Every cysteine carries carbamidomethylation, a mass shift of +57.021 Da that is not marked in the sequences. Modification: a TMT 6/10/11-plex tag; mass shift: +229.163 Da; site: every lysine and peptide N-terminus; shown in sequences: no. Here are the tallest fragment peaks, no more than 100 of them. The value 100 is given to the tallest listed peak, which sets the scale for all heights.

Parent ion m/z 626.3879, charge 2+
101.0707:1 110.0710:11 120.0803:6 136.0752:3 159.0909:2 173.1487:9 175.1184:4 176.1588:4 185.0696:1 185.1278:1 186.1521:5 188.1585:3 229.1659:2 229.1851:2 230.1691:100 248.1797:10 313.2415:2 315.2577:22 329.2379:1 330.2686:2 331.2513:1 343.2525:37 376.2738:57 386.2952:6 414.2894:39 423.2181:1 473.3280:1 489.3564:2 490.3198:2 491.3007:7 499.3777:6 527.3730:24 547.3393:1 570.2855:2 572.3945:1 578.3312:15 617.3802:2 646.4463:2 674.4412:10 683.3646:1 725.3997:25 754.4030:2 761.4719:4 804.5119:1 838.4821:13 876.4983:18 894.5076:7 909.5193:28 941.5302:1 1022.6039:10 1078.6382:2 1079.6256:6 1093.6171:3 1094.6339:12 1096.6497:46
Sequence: LAIFSDK - very strong, 99%
Monoisotopic mass: 1250.7640 Da
Precursor error: -2.2 ppm
Explained intensity: 72%
Protein: Vitellogenin (NEMVEDRAFT_v1g205229, A7S177)
Residues: 717-723
Protein's organism: Nematostella vectensis
Matched peaks: 120.0803 [F immonium] | 185.1278 [int(AI)] | 230.1691 [whole tag] | 315.2577 [a_1] | 343.2525 [b_1] | 376.2738 [y_1] | 386.2952 [a_2] | 414.2894 [b_2] | 491.3007 [y_2] | 499.3777 [a_3] | 527.3730 [b_3] | 578.3312 [y_3] | 617.3802 [precursor-18^2+] | 646.4463 [a_4] | 674.4412 [b_4] | 725.3997 [y_4] | 761.4719 [b_5] | 838.4821 [y_5] | 876.4983 [b_6] | 909.5193 [y_6]

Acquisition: The sample comes from Nematostella vectensis. Sample details: material: decellularized mesoglea (extracellular matrix). The protein sample was treated with trypsin for digestion. Mass spectrometer: Q Exactive.